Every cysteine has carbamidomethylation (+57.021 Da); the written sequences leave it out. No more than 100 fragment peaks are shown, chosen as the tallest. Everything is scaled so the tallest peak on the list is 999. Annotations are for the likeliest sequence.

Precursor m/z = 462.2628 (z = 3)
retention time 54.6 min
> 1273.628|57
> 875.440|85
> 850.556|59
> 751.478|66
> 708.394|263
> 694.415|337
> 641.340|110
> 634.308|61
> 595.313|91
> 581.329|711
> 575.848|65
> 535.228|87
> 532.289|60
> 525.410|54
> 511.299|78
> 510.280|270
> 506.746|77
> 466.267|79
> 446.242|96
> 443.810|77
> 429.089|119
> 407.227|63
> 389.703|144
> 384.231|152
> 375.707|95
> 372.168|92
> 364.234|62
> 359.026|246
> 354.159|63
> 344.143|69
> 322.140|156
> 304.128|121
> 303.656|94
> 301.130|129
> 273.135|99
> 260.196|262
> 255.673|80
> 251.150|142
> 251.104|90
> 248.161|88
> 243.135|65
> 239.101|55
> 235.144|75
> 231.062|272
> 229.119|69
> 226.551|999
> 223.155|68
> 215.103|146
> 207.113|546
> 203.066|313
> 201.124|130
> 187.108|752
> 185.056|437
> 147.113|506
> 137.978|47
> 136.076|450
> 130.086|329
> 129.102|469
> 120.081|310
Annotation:
- imm. F, 120.081
- y1-H2O, 129.102
- y1-NH3, 130.086
- imm. Y, 136.076
- y1, 147.113
- a2, 207.113
- y4^2+, 255.673
- y2, 260.196
- b3-H2O, 354.159
- IHL internal, 364.234
- b3, 372.168
- y9^3+, 384.231
- b8^2+, 506.746
- b4, 535.228
- y9^2+, 575.848
- b5, 634.308
- y6, 751.478
- y7, 850.556
- b7, 875.440
Best match: SFHYVQIHLIK
P(correct): 99%
PTMs: none; Elemental formula: C67H101N17O15; Calculated monoisotopic mass: 1383.7663 Da; Bonds covered: 8 of 10; From protein: Catalase (FOMPIDRAFT_1147363, S8E811); Residues: 216-226; Cleavage: one end was not made by the enzyme

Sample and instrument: Source organism: Fomitopsis pinicola. Digest: trypsin. Spectra were acquired on Orbitrap Exploris 480.